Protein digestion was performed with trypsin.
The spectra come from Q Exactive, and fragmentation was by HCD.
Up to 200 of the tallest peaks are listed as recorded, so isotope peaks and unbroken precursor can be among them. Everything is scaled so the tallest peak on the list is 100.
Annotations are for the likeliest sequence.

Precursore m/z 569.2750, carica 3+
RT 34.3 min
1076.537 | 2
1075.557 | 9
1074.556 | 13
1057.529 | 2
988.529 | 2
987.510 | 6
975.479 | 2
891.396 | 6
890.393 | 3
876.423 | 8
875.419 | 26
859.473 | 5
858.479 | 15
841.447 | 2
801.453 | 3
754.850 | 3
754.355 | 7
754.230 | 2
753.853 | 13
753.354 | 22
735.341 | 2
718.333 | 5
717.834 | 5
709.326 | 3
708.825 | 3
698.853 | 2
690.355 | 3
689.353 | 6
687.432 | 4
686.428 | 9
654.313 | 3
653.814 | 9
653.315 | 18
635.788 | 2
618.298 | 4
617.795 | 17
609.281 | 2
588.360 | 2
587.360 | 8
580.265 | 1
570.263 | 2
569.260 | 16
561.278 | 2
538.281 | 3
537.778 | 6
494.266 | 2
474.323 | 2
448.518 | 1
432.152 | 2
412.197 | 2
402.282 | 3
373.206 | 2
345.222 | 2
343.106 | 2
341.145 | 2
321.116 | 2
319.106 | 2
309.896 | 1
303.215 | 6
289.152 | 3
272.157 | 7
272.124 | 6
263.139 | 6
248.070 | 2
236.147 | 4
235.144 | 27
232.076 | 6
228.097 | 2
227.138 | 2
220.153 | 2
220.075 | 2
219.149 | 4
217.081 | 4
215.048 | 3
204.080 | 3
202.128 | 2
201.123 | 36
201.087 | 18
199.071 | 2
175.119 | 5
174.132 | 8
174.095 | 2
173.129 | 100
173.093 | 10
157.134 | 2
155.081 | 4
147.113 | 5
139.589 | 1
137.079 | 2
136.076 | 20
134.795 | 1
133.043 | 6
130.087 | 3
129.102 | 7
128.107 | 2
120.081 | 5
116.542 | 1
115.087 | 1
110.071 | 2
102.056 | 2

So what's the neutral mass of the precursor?
1704.803 Da = 3 × (m/z − 1.00728).

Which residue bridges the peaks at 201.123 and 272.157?
A residue mass of 71.037, that of alanine (A), matches the observed gap of 71.034.

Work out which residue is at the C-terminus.
K, that is, lysine.

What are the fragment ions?
y1 +K at 147.11 | y2 +R at 303.22 | y3 +V at 402.28 | y5 +NA at 587.36 | y6 +V at 686.43 | y7 +D at 801.45 | y8 +G at 858.48 | y9 +E at 987.51 | y9^2+ at 494.27 | y10 +S at 1074.56 | y10^2+ at 537.78 | y11^2+ +C(cam) at 617.80 | y12^2+ +A at 653.32 | y13^2+ +E at 717.83 | y14^2+ +A at 753.35 | b2 +SL at 201.12 | b3 +A at 272.16 | y1-18 at 129.10 | y1-17 at 130.09 | y8-17 at 841.45 | y10-17 at 1057.53 | y11-17^2+ at 609.28 | y13-18^2+ at 708.83 | a2 at 173.13 | internal-AE-28 at 173.09 | internal-SE-18 at 199.07 | internal-AE at 201.09 | internal-AC(cam)-28 at 204.08 | internal-SE at 217.08 | internal-C(cam)S-28 at 220.08 | internal-AC(cam) at 232.08 | internal-C(cam)S at 248.07 | internal-AEA at 272.12 | internal-AC(cam)S at 319.11 | internal-AEAC(cam) at 432.15 | imm(E) at 102.06 | imm(C(cam)) at 133.04 | internal-AE-28 M+1 at 174.10 | a2 M+1 at 174.13 | b2 M+1 at 202.13 | y10^2+ M+1 at 538.28 | y5 M+1 at 588.36 | y11^2+ M+1 at 618.30 | y12^2+ M+1 at 653.81 | y12^2+ M+2 at 654.31 | y6 M+1 at 687.43 | y13-18^2+ M+1 at 709.33 | y13^2+ M+1 at 718.33 | y14^2+ M+1 at 753.85 | y14^2+ M+2 at 754.36 | y14^2+ M+3 at 754.85 | y10 M+1 at 1075.56

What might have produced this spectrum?
SLAEAC(cam)SEGDVNAVRK
Probability: 99%

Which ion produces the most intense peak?
m/z 173.129, ion a2, the first 2 residues (SL), charge 1+, minus CO.

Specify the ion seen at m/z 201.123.
Peak m/z 201.123 -> b2: the first 2 residues (SL), charge 1+.

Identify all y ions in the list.
y1, y2, y3, y5, y6, y7, y8, y9, y10, y11, y12, y13 and y14.